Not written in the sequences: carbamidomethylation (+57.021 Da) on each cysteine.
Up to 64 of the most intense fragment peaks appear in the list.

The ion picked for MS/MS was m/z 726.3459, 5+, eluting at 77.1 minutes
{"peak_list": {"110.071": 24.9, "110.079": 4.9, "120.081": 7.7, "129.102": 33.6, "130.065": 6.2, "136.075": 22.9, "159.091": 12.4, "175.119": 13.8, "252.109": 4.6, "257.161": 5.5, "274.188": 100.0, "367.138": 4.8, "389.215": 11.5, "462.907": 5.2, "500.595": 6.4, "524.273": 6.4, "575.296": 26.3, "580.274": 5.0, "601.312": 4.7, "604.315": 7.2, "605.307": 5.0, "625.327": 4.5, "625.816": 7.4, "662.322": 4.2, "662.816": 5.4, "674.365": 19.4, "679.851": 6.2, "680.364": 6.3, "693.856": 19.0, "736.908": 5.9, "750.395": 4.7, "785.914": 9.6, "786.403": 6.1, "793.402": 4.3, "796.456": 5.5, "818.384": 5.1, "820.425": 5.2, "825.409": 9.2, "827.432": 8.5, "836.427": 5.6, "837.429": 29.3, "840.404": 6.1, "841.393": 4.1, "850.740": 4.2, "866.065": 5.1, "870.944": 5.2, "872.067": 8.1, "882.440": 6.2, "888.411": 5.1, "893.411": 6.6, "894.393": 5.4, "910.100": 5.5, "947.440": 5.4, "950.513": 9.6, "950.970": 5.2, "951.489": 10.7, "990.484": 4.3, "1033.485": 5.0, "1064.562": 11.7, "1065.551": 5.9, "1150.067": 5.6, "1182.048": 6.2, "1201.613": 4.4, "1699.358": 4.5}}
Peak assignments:
m/z 175.12: y1+
m/z 274.19: y2+
m/z 389.22: y3+
m/z 575.30: y4+
m/z 674.37: y5+
m/z 837.43: y6+
m/z 950.51: y7+
m/z 1064.56: y8+
m/z 1201.61: y9+
m/z 601.31: y9++
m/z 796.46: b6+
m/z 625.33: b9++
m/z 693.86: b10++
m/z 462.91: b10+++
m/z 750.40: b11++
m/z 500.60: b11+++
m/z 785.91: b12++
m/z 524.27: b12+++
m/z 836.43: b13++
m/z 1033.49: b16++
m/z 893.41: b21+++
m/z 257.16: y2-NH3+
m/z 827.43: b13-H2O++
m/z 950.97: b15-H2O++
m/z 252.11: internal HN
m/z 367.14: internal DHN
m/z 110.07: Imm-H
m/z 136.08: Imm-Y
m/z 159.09: Imm-W
Possible identities:
- VKWRPECRHHLATCSM[Oxidation]M[Oxidation]VDHNIYVWDVR, probability 98%
Chemical formula: C157H239N49O43S4; Calculated mass: 3626.6904 Da; Precursor mass error: +0.7 ppm; Intensity explained: 63%; Bonds covered: 16 of 27; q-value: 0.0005; Protein: GATOR2 complex protein WDR24 (WDR24, Q96S15); Protein's organism: Homo sapiens; Measured neutral mass: 3626.693 Da; Residues whose order the peaks leave open: V1-E6, C7-H9, C14-M16, M17-D19

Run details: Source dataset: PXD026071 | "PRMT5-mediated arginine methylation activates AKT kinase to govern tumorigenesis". The sample was taken from Homo sapiens. The study asks whether arginine methylation directly regulates AKT kinase activity and identifies PRMT5-mediated symmetric dimethylation of AKT1 at R391. For mass spectrometry, HA-AKT1 was expressed in HEK293T cells, immunoprecipitated, gel-purified and digested to map the methylation site. Experimental condition: strain: HEK293T; material: cells; genotype: HA-AKT1 overexpression; time: 48 h post transfection; extract: HA immunoprecipitation, AKT1 gel band. Proteolysis was carried out with trypsin. Tandem mass spectra were obtained on Orbitrap Fusion Lumos by means of HCD fragmentation.